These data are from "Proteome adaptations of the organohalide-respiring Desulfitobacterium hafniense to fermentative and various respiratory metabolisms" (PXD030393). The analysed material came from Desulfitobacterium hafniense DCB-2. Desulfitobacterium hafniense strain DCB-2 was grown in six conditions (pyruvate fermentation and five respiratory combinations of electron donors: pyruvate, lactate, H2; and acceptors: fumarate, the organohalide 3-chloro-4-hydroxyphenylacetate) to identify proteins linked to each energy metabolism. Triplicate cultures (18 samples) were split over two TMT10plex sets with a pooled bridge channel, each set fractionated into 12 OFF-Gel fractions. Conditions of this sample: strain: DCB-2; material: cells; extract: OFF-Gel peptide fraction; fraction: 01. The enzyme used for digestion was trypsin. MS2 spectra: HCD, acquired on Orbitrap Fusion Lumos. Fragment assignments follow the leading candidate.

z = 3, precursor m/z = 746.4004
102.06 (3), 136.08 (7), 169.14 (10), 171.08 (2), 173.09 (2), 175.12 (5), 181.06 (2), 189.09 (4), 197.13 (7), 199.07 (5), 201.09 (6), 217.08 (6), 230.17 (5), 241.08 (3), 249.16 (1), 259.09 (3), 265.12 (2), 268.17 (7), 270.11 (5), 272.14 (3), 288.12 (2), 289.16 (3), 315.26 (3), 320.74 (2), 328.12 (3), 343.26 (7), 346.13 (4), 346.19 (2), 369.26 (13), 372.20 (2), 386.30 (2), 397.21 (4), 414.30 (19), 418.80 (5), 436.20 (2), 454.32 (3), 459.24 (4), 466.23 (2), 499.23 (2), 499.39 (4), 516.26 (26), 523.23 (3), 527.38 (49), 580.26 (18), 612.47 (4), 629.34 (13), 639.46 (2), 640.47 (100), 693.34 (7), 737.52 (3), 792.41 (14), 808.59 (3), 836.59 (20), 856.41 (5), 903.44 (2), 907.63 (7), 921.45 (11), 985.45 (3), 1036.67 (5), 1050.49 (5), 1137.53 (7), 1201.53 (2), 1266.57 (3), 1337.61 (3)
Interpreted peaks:
175.12: y1 +R
289.16: y2 +N
436.20: y3 +M(+15.99)
523.23: y4 +S
580.26: y5 +G
693.34: y6 +L
856.41: y7 +Y
985.45: y8 +E
1201.53: y10 +SE
343.26: b1 +(+229.16)-I
414.30: b2 +A
527.38: b3 +L
640.47: b4 +L
737.52: b5 +P
836.59: b6 +V
907.63: b7 +A
1036.67: b8 +E
272.14: y2-NH3
372.20: y3-CH4SO
459.24: y4-CH4SO
516.26: y5-CH4SO
629.34: y6-CH4SO
792.41: y7-CH4SO
921.45: y8-CH4SO
1050.49: y9-CH4SO
1137.53: y10-CH4SO
1266.57: y11-CH4SO
1337.61: y12-CH4SO
315.26: a1
386.30: a2
499.39: a3
612.47: a4
808.59: a6
169.14: int PV-CO
173.09: int AE-CO
189.09: int ES-CO
197.13: int PV
199.07: int ES-H2O
201.09: int AE
217.08: int ES
241.08: int EE-H2O
259.09: int EE
268.17: int PVA
270.11: int AES-H2O
288.12: int AES
328.12: int ESE-H2O
346.13: int ESE
397.21: int PVAE
102.06: immonium E
136.08: immonium Y
230.17: whole tag
Sequence: (+229.16)-IALLPVAESEEYLGSM(+15.99)NR (0.99)
Molecular formula: C95[13C]4H162N23[15N]O32S
Precursor error: +8.1 ppm
Bond coverage: 16 of 17
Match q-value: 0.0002
Precursor neutral mass: 2236.179 Da
Order not shown by the fragments: S9-E10